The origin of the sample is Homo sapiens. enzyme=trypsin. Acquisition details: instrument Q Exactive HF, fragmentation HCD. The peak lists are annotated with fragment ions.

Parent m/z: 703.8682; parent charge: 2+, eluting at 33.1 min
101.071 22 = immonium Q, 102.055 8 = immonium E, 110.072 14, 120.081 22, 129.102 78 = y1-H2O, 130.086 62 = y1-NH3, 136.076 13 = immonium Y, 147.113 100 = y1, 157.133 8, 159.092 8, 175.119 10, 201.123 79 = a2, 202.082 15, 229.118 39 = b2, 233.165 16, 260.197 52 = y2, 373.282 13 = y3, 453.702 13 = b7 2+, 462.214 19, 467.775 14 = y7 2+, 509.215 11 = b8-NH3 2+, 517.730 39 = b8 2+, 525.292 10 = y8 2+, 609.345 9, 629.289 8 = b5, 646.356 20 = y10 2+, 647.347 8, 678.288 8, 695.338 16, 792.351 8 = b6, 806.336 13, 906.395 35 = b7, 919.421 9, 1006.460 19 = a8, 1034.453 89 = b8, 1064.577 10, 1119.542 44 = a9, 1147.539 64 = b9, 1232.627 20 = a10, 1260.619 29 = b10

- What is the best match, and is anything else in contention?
  DLEDRYNQLLK (confident)

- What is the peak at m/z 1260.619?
  m/z 1260.619 corresponds to b10, i.e. the first 10 residues (DLEDRYNQLL), charge 1+.

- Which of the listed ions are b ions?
  b2, b5, b6, b7, b8, b9 and b10.